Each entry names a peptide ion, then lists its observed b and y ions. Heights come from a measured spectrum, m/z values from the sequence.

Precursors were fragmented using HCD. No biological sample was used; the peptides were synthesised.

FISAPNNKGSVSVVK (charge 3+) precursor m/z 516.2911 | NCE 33
147.11 : 16 "y1"
246.18 : 15 "y2"
261.16 : 11 "b2"
345.25 : 2 "y3"
348.19 : 2 "b3"
419.23 : 1 "b4"
432.28 : 5 "y4"
459.27 : 3 "y9++"
516.30 : 7 "y10++"
531.35 : 1 "y5"
564.82 : 100 "y11++"
600.34 : 10 "y12++"
618.38 : 2 "y6"
643.86 : 39 "y13++"
675.40 : 21 "y7"
700.40 : 5 "y14++"
803.50 : 7 "y8"
917.54 : 8 "y9"
1031.58 : 6 "y10"
1128.64 : 7 "y11"

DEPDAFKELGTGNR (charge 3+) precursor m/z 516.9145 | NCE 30
175.12 : 8 "y1"
224.12 : 1 "y4++"
245.08 : 21 "b2"
346.18 : 7 "y3"
437.74 : 8 "y8++"
447.23 : 8 "y4"
504.25 : 36 "y5"
511.27 : 11 "y9++"
546.79 : 25 "y10++"
604.31 : 42 "y11++"
617.34 : 16 "y6"
652.83 : 100 "y12++"
717.35 : 2 "y13++"
746.38 : 23 "y7"
874.47 : 10 "y8"
932.40 : 3 "b8"
1021.54 : 4 "y9"
1092.58 : 2 "y10"

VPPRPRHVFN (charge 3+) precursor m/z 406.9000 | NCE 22
133.06 : 6 "y1"
197.13 : 9 "b2"
280.13 : 1 "y2"
420.75 : 3 "b7++"
470.29 : 7 "b8++"
511.79 : 100 "y8++"
543.82 : 18 "b9++"
560.31 : 100 "y9++"

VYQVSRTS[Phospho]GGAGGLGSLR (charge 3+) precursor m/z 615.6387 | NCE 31
175.12 : 10 "y1"
263.14 : 48 "b2"
273.17 : 3 "y5++"
375.24 : 3 "y3"
391.20 : 23 "b3"
432.26 : 27 "y4"
545.34 : 5 "y5"
602.36 : 9 "y6"
634.81 : 5 "y13++"
659.38 : 34 "y7"
678.33 : 58 "y14++"
727.86 : 100 "y15++"
730.42 : 8 "y8"
733.40 : 6 "b6"
787.44 : 3 "y9"
791.89 : 59 "y16++"
844.46 : 19 "y10"
873.42 : 42 "y17++"

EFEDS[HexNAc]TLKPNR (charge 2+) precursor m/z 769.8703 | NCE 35
175.12 : 25 "y1"
277.12 : 13 "b2"
386.21 : 100 "y3"
514.31 : 44 "y4"
627.39 : 14 "y5"
728.44 : 9 "y6"

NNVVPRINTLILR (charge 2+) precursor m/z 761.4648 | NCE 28
175.12 : 98 "y1"
229.09 : 56 "b2"
288.20 : 9 "y2"
328.16 : 100 "b3"
427.23 : 27 "b4"
504.78 : 7 "b9++"
548.35 : 19 "y9++"
561.32 : 14 "b10++"
597.89 : 7 "y10++"
680.38 : 8 "b6"
842.55 : 7 "y7"
1095.70 : 6 "y9"
1121.64 : 23 "b10"
1234.73 : 23 "b11"
1347.81 : 54 "b12"

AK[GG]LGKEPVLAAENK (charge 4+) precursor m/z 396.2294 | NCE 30
147.11 : 32 "y1"
261.16 : 52 "y2"
266.64 : 3 "y5++"
314.18 : 23 "b2"
371.22 : 19 "b6++"
390.20 : 21 "y3"
419.74 : 47 "b7++"
427.27 : 19 "b3"
461.24 : 67 "y4"
469.28 : 19 "b8++"
484.29 : 5 "b4"
525.82 : 3 "b9++"
532.27 : 100 "y5"
612.38 : 7 "b5"
645.36 : 30 "y6"
741.43 : 23 "b6"
841.48 : 4 "y8"
937.55 : 6 "b8"